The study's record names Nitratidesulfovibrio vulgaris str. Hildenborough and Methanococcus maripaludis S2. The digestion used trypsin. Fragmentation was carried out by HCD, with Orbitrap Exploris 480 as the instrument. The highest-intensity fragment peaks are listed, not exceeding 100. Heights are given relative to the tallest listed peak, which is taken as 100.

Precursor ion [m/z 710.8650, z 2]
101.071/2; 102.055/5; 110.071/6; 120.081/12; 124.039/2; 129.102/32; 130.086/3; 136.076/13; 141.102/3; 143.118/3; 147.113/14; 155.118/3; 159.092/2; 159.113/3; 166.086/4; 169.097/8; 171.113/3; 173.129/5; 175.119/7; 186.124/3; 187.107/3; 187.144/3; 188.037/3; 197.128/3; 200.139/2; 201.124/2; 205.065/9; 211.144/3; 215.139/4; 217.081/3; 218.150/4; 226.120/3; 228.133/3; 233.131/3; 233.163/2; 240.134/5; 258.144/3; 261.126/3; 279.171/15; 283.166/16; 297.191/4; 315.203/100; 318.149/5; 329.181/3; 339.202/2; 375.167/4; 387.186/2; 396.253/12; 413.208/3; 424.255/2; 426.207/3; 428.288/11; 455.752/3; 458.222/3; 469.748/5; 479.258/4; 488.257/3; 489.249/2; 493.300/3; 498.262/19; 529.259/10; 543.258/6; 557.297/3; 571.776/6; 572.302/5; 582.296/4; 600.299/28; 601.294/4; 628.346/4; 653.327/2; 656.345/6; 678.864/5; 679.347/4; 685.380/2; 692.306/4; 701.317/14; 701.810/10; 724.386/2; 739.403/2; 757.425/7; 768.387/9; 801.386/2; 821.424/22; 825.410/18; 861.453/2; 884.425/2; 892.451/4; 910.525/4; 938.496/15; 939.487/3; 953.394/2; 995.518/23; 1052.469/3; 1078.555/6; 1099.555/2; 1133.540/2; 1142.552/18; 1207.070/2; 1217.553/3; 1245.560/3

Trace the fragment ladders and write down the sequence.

The precursor ion (m/z 710.8650, charge 2+) has a neutral mass of 1419.715 Da.

y series | from C-terminus | start H2O + H+ (19.018):
y1 166.086: +147.068 = F
y2 279.171: +113.085 = L/I
y3 426.207: +147.036 = M(+15.99)
y 653.327: +227.120 = a gap that could be A + R, or L/I + N, or Q + V
y 821.424: +168.097 = a gap that could be A + P
y 892.451: +71.027 = A
Delta (MH+ - last y): 528.27 = a stretch of undetermined residues

b fragments, read from the N-terminus, starting with one proton (1.007):
b2 258.144: +257.137 = a gap that could be E + K, or R + T
b3 387.186: +129.042 = E
b4 458.222: +71.036 = A
b5 529.259: +71.037 = A
b6 600.299: +71.040 = A
b8 768.387: +168.088 = a gap that could be A + P
b9 825.410: +57.023 = G
b10 938.496: +113.086 = L/I
b11 995.518: +57.022 = G
b12 1142.552: +147.034 = M(+15.99)
From the last b ion up to MH+ less water: 260.16 = a gap that could be F + L/I

These singly charged ions give only part of the sequence: {257.137}EAAA{168.088}GLGM(ox)LF. L is written for L/I.

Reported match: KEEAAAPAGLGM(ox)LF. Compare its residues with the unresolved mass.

KE weighs 257.138, for the gap of 257.137.
PA weighs 168.090, for the gap of 168.088.
Calculated mass 1419.707 Da; observed 1419.715 Da.

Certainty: almost certain, 98%
Matched peaks:
m/z 102.055: E immonium
m/z 120.081: F immonium
m/z 166.086: y1
m/z 226.120: internal PAG
m/z 228.133: internal GLG
m/z 240.134: b2-H2O
m/z 258.144: b2
m/z 279.171: y2
m/z 318.149: internal LGM(ox)
m/z 339.202: internal PAGL
m/z 375.167: internal GLGM(ox)
m/z 387.186: b3
m/z 413.208: b9 2+
m/z 426.207: y3
m/z 458.222: b4
m/z 469.748: b10 2+
m/z 489.249: b11-H2O 2+
m/z 498.262: b11 2+
m/z 529.259: b5
m/z 543.258: internal PAGLGM(ox)
m/z 571.776: b12 2+
m/z 572.302: a6
m/z 582.296: b6-H2O
m/z 600.299: b6
m/z 653.327: y6
m/z 678.864: precursor-CH4SO 2+
m/z 679.347: b7-H2O
m/z 757.425: y8-CH4SO
m/z 768.387: b8
m/z 821.424: y8
m/z 825.410: b9
m/z 892.451: y9
m/z 938.496: b10
m/z 995.518: b11
m/z 1078.555: b12-CH4SO
m/z 1142.552: b12